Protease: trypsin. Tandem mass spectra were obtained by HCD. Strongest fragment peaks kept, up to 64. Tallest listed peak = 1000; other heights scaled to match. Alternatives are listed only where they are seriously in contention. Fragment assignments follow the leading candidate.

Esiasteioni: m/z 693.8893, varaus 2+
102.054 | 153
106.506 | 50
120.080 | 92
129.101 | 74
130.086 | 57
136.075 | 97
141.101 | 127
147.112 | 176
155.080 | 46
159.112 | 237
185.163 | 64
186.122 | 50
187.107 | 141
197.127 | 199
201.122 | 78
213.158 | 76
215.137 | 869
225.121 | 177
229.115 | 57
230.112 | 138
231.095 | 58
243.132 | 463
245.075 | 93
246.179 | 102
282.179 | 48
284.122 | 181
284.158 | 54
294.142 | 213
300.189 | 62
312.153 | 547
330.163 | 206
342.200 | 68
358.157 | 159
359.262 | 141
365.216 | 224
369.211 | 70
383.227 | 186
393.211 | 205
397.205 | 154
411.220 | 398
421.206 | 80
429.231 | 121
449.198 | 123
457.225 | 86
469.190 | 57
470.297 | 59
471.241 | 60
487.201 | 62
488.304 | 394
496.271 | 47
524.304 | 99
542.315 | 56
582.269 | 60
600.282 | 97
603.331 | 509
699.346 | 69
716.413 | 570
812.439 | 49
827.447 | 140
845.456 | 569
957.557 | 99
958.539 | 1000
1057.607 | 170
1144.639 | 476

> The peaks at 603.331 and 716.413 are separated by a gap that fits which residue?
Delta = 113.082; match: leucine or isoleucine (L/I) (residue mass 113.084).

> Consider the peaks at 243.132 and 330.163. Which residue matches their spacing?
Subtraction gives 87.031, which matches the residue mass of serine (S) (87.032).

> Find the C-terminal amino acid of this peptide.
Lysine, K.

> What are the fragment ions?
- 147.112: y1
- 246.179: y2
- 359.262: y3
- 488.304: y4
- 603.331: y5
- 716.413: y6
- 845.456: y7
- 958.539: y8
- 1057.607: y9
- 1144.639: y10
- 243.132: b2
- 330.163: b3
- 429.231: b4
- 542.315: b5
- 129.101: y1-H2O
- 130.086: y1-NH3
- 470.297: y4-H2O
- 827.447: y7-H2O
- 225.121: b2-H2O
- 312.153: b3-H2O
- 411.220: b4-H2O
- 524.304: b5-H2O
- 102.054: a1
- 215.137: a2
- 159.112: int SV-CO
- 185.163: int VL-CO
- 187.107: int SV
- 201.122: int LS
- 213.158: int VL
- 229.115: int LN(+0.98)
- 245.075: int N(+0.98)E
- 282.179: int LSV-H2O
- 300.189: int LSV
- 342.200: int VLE
- 358.157: int ELN(+0.98)
- 457.225: int N(+0.98)ELV
- 471.241: int LELN(+0.98)
- 487.201: int ELN(+0.98)E

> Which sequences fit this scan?
ELSVLELN(+0.98)ELVK (near certain, 99%)